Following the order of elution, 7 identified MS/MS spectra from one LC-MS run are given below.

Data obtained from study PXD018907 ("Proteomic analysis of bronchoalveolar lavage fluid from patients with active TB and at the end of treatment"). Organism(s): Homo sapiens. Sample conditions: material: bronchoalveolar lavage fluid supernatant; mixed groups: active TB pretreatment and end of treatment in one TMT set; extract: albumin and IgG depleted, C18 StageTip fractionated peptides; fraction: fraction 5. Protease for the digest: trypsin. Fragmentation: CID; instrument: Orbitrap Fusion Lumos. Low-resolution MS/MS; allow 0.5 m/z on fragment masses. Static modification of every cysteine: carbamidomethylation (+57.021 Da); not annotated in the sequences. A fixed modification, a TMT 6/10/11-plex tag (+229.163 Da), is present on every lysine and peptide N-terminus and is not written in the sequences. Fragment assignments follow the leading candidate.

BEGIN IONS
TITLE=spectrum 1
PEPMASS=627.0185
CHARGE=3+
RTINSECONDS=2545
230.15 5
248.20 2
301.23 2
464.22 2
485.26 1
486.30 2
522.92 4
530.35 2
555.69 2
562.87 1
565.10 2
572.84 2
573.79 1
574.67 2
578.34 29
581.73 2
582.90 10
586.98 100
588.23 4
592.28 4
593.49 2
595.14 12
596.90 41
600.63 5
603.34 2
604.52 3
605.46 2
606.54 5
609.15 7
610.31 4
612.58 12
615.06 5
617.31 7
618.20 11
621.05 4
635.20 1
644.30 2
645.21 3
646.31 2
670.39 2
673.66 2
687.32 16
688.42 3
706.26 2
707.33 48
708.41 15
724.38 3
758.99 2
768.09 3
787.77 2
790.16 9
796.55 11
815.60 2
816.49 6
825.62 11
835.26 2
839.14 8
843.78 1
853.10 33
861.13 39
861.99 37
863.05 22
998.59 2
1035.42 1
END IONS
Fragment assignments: 586.98 y9^2 | 707.33 b4 | 596.90 b6^2 | 853.10 b12^2 | 578.34 y9-17^2 or y9-18^2 | 687.32 y7 | 796.55 b11^2 | 790.16 y12^2 | 592.28 b3 | 522.92 y8^2 | 768.09 b10^2 | 724.38 b9^2 | 688.42 y7 isotope | 670.39 y7-17 | 301.23 b1
Shortlist:
* AYQDQKPGTSGLR [very strong, 99%]

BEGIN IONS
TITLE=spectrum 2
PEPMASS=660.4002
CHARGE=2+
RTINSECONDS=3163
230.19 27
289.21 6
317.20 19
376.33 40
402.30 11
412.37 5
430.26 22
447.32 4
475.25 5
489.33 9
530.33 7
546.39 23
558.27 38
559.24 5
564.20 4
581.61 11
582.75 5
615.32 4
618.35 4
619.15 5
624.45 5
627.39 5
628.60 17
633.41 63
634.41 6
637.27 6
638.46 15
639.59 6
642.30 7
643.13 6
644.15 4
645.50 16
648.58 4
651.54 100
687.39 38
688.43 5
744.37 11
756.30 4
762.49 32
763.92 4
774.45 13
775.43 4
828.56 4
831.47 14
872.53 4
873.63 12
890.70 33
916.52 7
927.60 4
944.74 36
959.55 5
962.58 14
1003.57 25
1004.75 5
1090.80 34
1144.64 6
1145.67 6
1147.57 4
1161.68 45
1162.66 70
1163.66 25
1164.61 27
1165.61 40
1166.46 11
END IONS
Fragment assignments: 651.54 prec-18^2 | 633.41 y4 | 376.33 y1 | 558.27 b3 | 687.39 b4 | 890.70 y6 | 762.49 y5 | 1003.57 y7 | 546.39 y3 | 430.26 b2 | 317.20 b1 | 831.47 b6 | 774.45 b5 | 744.37 y5-18 | 402.30 a2 | 489.33 y2 | 916.52 a7 | 530.33 a3 | 634.41 y4 isotope | 289.21 a1 | 1004.75 y7 isotope | 559.24 b3 isotope | 688.43 b4 isotope | 412.37 b2-18 | 615.32 y4-18 | 927.60 b7-17 | 872.53 y6-18 | 775.43 b5 isotope
Shortlist:
* SLQESGLK [very strong, 99%]

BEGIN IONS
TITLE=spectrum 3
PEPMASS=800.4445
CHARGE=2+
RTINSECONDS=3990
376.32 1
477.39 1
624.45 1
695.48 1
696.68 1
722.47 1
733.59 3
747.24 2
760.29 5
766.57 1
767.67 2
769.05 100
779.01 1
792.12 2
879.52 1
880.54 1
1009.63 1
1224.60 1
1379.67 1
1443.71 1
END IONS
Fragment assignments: 695.48 y4 | 624.45 y3 | 477.39 y2 | 376.32 y1
Shortlist:
* M[Oxidation]NTELAAFTK [strong, 90%]

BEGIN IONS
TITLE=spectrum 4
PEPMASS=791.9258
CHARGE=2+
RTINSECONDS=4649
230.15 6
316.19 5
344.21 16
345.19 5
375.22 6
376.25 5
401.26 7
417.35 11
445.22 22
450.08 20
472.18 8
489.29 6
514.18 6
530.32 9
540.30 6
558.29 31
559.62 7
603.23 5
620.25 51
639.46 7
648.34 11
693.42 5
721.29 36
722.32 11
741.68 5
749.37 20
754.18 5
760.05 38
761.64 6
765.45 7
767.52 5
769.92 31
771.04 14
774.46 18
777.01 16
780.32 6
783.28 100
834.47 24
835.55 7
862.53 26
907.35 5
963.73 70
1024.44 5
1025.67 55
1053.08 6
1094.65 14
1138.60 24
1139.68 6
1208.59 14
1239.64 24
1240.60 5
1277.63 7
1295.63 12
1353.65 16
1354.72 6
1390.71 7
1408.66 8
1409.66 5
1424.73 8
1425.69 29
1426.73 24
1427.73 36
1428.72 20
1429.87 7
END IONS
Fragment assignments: 783.28 prec-18^2 | 963.73 b6 | 1025.67 y8 | 620.25 y5 | 721.29 b4 | 558.29 b3 | 862.53 y7 | 834.47 b5 | 1239.64 y10 | 1138.60 y9 | 445.22 b2 | 749.37 y6 | 344.21 b1 | 1094.65 b7 | 1208.59 b8 | 1295.63 b9 | 722.32 b4 isotope | 417.35 a2 | 530.32 a3 | 472.18 y4-17 | 1408.66 b10 | 835.55 b5 isotope | 1277.63 b9-18 | 1390.71 b10-18 | 489.29 y4 | 540.30 b3-18 | 375.22 y3 | 1139.68 y9 isotope | 1240.60 y10 isotope | 1409.66 b10 isotope | 316.19 a1 | 603.23 y5-17 | 693.42 a4
Shortlist:
* NTLYLQ[Deamidated]MNSLR [very strong, 99%]

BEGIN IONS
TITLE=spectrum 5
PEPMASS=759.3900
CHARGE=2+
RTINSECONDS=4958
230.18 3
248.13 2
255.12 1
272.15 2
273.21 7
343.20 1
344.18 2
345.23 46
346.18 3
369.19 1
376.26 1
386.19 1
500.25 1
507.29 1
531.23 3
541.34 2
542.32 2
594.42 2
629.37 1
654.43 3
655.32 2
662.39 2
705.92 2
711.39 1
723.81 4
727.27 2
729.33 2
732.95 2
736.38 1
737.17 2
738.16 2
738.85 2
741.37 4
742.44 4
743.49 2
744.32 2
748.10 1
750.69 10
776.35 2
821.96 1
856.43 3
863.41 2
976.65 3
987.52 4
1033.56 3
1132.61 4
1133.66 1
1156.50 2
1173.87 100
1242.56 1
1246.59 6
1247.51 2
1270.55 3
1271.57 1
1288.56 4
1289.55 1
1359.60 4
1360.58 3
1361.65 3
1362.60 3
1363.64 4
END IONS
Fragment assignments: 345.23 b1 | 750.69 prec-18^2 | 1246.59 b9 | 987.52 y9 | 1132.61 b8 | 531.23 b2 | 856.43 y8 | 976.65 b6 | 1033.56 b7 | 542.32 y5 | 863.41 b5 | 272.15 y2 | 1247.51 b9 isotope | 1133.66 b8 isotope | 386.19 y3
Shortlist:
* N[Deamidated]WMNSLGVNPR [very strong, 99%]

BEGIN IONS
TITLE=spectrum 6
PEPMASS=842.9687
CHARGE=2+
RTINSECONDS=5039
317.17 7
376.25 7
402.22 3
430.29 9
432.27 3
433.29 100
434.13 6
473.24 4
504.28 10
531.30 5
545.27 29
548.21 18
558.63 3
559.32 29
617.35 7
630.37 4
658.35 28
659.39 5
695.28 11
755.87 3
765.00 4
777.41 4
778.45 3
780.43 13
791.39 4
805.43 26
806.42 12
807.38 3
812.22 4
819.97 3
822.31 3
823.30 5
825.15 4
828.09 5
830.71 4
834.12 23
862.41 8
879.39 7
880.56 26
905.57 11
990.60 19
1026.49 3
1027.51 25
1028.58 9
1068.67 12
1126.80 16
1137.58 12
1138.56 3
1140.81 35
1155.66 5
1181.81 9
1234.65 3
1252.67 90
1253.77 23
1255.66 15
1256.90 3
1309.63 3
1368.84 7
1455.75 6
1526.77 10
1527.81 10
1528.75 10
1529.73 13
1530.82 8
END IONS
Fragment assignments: 433.29 y2 | 1252.67 b9 | 559.32 b3 | 658.35 b4 | 805.43 b5 | 880.56 y6 | 1027.51 y7 | 834.12 prec-18^2 | 1253.77 b9 isotope | 990.60 b7 | 548.21 y3 | 1126.80 y8 | 1255.66 y9 | 1137.58 b8 | 695.28 y4 | 430.29 b2 | 1028.58 y7 isotope | 1368.84 y10 | 317.17 b1 | 376.25 y1 | 434.13 y2 isotope | 659.39 b4 isotope | 823.30 y5 | 630.37 a4 | 777.41 a5 | 402.22 a2 | 1309.63 b10 | 1234.65 b9-18 | 1138.56 b8 isotope
Shortlist:
* SIEVFGQFN[Deamidated]GK [very strong, 99%]

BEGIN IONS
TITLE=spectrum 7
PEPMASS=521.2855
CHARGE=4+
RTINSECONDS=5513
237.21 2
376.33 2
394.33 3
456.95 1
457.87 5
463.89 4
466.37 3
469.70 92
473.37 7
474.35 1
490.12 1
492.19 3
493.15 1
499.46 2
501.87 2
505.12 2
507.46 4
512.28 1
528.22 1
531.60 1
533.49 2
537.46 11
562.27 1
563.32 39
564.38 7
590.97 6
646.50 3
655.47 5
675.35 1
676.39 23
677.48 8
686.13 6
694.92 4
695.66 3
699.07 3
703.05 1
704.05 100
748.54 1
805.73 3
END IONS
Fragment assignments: 704.05 y10^2 | 563.32 b3 | 676.39 b4 | 677.48 b4 isotope | 473.37 y2 | 564.38 b3 isotope | 590.97 y8^2 | 655.47 y9^2 | 492.19 b2 | 699.07 b10^2 | 237.21 y2^2 | 533.49 y7^2 | 474.35 y2 isotope | 493.15 b2 isotope
Shortlist:
* VYALPEDLVEVNPK + a calcium ion in place of two protons (+37.947 Da) (site open) [strong, 90%]